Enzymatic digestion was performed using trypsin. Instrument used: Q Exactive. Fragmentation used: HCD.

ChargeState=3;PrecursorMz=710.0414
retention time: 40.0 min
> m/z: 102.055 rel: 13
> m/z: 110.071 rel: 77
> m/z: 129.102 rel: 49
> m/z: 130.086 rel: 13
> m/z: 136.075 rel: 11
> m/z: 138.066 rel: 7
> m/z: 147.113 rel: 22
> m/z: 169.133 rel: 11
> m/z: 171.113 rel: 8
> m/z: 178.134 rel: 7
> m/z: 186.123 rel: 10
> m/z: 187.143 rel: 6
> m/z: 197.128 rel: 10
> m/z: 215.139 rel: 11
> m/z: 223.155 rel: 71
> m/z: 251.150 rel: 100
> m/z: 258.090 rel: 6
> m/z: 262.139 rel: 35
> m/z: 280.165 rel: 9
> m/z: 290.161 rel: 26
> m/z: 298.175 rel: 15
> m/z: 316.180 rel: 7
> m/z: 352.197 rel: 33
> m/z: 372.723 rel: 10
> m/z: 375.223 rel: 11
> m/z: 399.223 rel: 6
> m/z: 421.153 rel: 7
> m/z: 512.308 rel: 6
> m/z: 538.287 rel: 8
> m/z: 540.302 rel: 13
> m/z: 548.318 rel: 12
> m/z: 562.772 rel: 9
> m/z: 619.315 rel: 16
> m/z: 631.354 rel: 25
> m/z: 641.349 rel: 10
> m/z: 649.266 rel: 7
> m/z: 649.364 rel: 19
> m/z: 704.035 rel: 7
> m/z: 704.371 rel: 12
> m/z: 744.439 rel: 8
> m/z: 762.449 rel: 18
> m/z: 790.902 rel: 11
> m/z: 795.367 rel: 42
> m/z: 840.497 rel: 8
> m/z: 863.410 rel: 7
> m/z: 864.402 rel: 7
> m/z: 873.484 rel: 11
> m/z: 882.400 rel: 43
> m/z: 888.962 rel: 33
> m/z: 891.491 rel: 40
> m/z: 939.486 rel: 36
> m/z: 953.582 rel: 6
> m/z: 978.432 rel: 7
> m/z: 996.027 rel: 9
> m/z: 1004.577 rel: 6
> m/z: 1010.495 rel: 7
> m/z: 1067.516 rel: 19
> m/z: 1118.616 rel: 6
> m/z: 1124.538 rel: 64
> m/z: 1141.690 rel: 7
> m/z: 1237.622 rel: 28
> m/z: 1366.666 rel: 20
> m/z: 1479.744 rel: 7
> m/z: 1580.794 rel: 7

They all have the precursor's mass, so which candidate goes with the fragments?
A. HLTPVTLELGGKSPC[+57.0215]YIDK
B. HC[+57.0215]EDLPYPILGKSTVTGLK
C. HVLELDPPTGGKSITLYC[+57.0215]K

Select A (HLTPVTLELGGKSPC[+57.0215]YIDK). b and y ion matches: 27 for A, 2 for B and 2 for C.

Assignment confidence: 0.99
Explained peaks:
mz,ion
147.113,y1
262.139,y2
375.223,y3
538.287,y4
795.367,y6
882.400,y7
1010.495,y8
1067.516,y9
1124.538,y10
562.772,y10++
1237.622,y11
619.315,y11++
1366.666,y12
1479.744,y13
1580.794,y14
790.902,y14++
888.962,y16++
939.486,y17++
996.027,y18++
251.150,b2
352.197,b3
548.318,b5
649.364,b6
762.449,b7
891.491,b8
1004.577,b9
1118.616,b11
129.102,y1-H2O
130.086,y1-NH3
631.354,b6-H2O
316.180,b6-H2O++
744.439,b7-H2O
372.723,b7-H2O++
873.484,b8-H2O
223.155,a2
704.035,precursor-H2O+++
704.371,precursor-NH3+++
169.133,int(PV-CO)
171.113,int(LG)
186.123,int(GK)
187.143,int(LT-CO)
197.128,int(PV)
215.139,int(LT)
258.090,int(PC[+57.0215])
280.165,int(TPV-H2O)
298.175,int(TPV)
399.223,int(TPVT)
421.153,int(PC[+57.0215]Y)
540.302,int(PVTLE)
649.266,int(PC[+57.0215]YID)
102.055,E immonium
110.071,H immonium
136.075,Y immonium